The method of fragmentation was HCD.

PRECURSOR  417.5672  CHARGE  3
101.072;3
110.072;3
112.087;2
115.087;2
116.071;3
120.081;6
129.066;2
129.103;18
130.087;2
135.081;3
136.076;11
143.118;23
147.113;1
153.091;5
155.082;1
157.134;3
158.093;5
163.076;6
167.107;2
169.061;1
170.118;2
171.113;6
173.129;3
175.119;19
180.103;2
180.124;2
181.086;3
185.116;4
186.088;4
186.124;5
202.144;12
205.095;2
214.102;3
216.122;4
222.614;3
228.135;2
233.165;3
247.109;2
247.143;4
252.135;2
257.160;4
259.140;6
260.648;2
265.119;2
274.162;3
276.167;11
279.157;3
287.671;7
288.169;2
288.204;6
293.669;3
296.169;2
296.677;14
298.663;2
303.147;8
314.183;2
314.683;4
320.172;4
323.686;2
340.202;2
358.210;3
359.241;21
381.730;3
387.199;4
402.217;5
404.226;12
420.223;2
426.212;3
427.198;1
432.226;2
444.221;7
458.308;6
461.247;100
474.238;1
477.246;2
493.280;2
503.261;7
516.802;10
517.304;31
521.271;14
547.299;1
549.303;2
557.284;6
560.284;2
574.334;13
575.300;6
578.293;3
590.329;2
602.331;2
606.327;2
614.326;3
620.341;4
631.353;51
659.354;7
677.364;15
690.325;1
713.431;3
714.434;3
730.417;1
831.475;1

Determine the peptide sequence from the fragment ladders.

Precursor m/z 417.5672, charge 3+, neutral mass 1249.680 Da.

Starting from water plus a proton (19.018), the y series reads from the C-terminus:
y1 175.119: +156.101 = R
y2 276.167: +101.048 = T
y3 404.226: +128.059 = Q
y4 461.247: +57.021 = G
y5 574.334: +113.087 = L/I
y6 631.353: +57.019 = G
y7 730.417: +99.064 = V
y8 831.475: +101.058 = T
Delta (MH+ - last y): 419.21 = an unassigned stretch

b series (read from the N-terminus; start 1.007, a proton):
b ion 129.066: +128.059 = possibly Q, or A + G
b ion 257.160: +128.094 = K
b ion 420.223: +163.063 = Y
b ion 521.271: +101.048 = T
b ion 620.341: +99.070 = V
b ion 677.364: +57.023 = G

The steps fix [128.059]KYTVGLGQTR, where a mass stands for residues that they leave open. I and L are not distinguished.

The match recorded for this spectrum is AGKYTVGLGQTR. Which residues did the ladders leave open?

128.059: AG, 128.059 by calculation
The whole peptide comes to 1249.678 Da, against 1249.680 measured.

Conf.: 0.99
Interpreted peaks:
  101.072 a2
  112.087 immonium R-NH3
  129.066 b2
  136.076 immonium Y
  143.118 int GL-CO
  158.093 y1-NH3
  171.113 int GL
  175.119 y1
  186.088 int GQ
  186.124 int GK
  222.614 y4-NH3²⁺
  228.135 int GLG
  247.109 int YT-H2O
  252.135 b5-H2O²⁺
  257.160 b3
  259.140 y2-NH3
  265.119 int YT
  276.167 y2
  279.157 y5-NH3²⁺
  287.671 y5²⁺
  387.199 y3-NH3
  402.217 b4-H2O
  404.226 y3
  420.223 b4
  444.221 y4-NH3
  461.247 y4
  493.280 a5
  503.261 b5-H2O
  521.271 b5
  574.334 y5
  590.329 y11²⁺
  602.331 b6-H2O
  614.326 y6-NH3
  620.341 b6
  631.353 y6
  659.354 b7-H2O
  677.364 b7
  730.417 y7
  831.475 y8